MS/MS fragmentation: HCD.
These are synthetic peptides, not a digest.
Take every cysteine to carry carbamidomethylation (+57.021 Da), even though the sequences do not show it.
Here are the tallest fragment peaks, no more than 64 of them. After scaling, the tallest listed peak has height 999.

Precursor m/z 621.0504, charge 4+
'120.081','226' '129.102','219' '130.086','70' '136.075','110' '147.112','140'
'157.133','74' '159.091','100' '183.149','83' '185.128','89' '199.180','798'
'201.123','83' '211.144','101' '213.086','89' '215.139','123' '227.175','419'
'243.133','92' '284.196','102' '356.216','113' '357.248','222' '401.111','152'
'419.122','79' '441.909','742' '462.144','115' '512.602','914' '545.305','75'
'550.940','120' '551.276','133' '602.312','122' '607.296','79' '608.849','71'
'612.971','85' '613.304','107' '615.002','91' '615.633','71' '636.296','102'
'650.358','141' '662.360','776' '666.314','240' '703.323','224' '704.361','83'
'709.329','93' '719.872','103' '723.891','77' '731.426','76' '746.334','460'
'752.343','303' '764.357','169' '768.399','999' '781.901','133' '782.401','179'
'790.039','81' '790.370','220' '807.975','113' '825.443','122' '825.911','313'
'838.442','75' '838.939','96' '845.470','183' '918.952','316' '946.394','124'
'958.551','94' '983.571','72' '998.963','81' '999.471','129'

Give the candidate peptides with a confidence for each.
LLEECWDPDPHGRPDFGSILK
Match confidence: 99%
Alternatives: nothing close

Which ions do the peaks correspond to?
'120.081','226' [F immonium] '129.102','219' [y1-H2O] '130.086','70' [y1-NH3] '136.075','110' [none] '147.112','140' [y1]
'157.133','74' [none] '159.091','100' [W immonium] '183.149','83' [none] '185.128','89' [none] '199.180','798' [a2]
'201.123','83' [internal SI] '211.144','101' [none] '213.086','89' [internal DP] '215.139','123' [internal LE-CO] '227.175','419' [b2]
'243.133','92' [internal LE] '284.196','102' [none] '356.216','113' [b3] '357.248','222' [none] '401.111','152' [internal EEC-H2O]
'419.122','79' [internal EEC] '441.909','742' [y12(3+)] '462.144','115' [internal CWD] '512.602','914' [y14(3+)] '545.305','75' [y10(2+)]
'550.940','120' [y15(3+)] '551.276','133' [y15(3+) iso1] '602.312','122' [none] '607.296','79' [none] '608.849','71' [none]
'612.971','85' [y16(3+)] '613.304','107' [y16(3+) iso1] '615.002','91' [none] '615.633','71' [none] '636.296','102' [none]
'650.358','141' [none] '662.360','776' [y12(2+)] '666.314','240' [y17(3+)] '703.323','224' [none] '704.361','83' [none]
'709.329','93' [y18(3+)] '719.872','103' [y13(2+)] '723.891','77' [none] '731.426','76' [none] '746.334','460' [none]
'752.343','303' [y19(3+)] '764.357','169' [none] '768.399','999' [y14(2+)] '781.901','133' [none] '782.401','179' [none]
'790.039','81' [y20(3+)] '790.370','220' [y20(3+) iso1] '807.975','113' [none] '825.443','122' [none] '825.911','313' [y15(2+)]
'838.442','75' [none] '838.939','96' [none] '845.470','183' [none] '918.952','316' [y16(2+)] '946.394','124' [b7]
'958.551','94' [none] '983.571','72' [none] '998.963','81' [y17(2+)] '999.471','129' [y17(2+) iso1]

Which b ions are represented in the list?
b2, b3 and b7.

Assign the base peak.
m/z: 768.399 | Ion: y14(2+) | Description: the last 14 residues (PDPHGRPDFGSILK), charge 2+

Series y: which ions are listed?
y1, y10, y12, y13, y14, y15, y16, y17, y18, y19 and y20.

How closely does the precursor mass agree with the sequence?
The deviation from the calculated m/z of 621.0521 is -2.8 ppm.